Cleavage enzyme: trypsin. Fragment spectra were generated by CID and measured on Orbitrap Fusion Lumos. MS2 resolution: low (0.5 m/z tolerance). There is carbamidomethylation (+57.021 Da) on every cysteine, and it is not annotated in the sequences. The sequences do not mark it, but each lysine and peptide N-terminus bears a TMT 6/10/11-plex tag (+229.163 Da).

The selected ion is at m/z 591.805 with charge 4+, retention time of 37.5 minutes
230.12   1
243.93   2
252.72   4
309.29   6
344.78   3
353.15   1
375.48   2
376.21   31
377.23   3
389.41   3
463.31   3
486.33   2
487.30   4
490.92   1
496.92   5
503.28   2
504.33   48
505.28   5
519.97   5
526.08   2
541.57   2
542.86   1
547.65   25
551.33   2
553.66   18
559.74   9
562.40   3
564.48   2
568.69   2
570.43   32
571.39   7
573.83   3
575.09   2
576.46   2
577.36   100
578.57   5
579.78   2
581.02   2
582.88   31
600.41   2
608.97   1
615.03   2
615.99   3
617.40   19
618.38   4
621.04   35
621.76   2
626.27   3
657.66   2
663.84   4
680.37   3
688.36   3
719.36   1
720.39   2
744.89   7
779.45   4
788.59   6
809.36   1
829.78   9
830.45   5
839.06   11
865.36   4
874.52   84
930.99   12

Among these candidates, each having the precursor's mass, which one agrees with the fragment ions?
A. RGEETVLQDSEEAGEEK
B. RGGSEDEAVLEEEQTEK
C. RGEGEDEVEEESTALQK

Candidate C.

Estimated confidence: 0.99
Fragment ions: 376.21: y1; 377.23: y1 M+1; 487.30: y2-NH3; 504.33: y2; 505.28: y2 M+1; 551.33: b8 2+; 615.99: b9 2+; 617.40: y3; 618.38: y3 M+1; 680.37: b10 2+; 688.36: y4; 744.89: b11 2+; 829.78: b13-H2O 2+; 839.06: b13 2+; 874.52: b14 2+; 930.99: b15 2+